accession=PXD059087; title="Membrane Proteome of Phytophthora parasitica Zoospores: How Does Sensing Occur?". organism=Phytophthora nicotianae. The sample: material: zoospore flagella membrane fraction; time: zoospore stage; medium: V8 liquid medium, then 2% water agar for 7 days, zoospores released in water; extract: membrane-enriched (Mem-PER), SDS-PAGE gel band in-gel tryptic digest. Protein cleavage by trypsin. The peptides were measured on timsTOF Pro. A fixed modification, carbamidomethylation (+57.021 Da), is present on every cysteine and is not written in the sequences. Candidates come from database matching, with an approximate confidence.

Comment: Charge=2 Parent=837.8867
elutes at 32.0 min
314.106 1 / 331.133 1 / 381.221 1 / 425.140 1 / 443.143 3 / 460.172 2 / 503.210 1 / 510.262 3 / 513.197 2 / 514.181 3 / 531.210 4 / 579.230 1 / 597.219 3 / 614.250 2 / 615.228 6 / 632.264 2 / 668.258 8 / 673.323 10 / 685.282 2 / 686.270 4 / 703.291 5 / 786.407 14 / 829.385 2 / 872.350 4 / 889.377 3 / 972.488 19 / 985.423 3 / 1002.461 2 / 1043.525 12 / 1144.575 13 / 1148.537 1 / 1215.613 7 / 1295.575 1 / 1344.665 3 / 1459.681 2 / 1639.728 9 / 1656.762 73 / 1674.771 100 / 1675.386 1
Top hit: QSDEATAWLYEAYK [secure]
Molecular formula: C76H107N17O26
Precursor error: +0.9 ppm
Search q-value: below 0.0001
Annotation: [(381.221, "y3"), (510.262, "y4"), (673.323, "y5"), (786.407, "y6"), (972.488, "y7"), (1043.525, "y8"), (1144.575, "y9"), (1215.613, "y10"), (1344.665, "y11"), (1459.681, "y12"), (331.133, "b3"), (460.172, "b4"), (531.210, "b5"), (632.264, "b6"), (703.291, "b7"), (889.377, "b8"), (1002.461, "b9"), (314.106, "b3-NH3"), (443.143, "b4-NH3"), (513.197, "b5-H2O"), (514.181, "b5-NH3"), (614.250, "b6-H2O"), (615.228, "b6-NH3"), (685.282, "b7-H2O"), (686.270, "b7-NH3"), (872.350, "b8-NH3"), (985.423, "b9-NH3"), (503.210, "a5"), (829.385, "precursor-NH3²⁺"), (1674.771, "precursor")]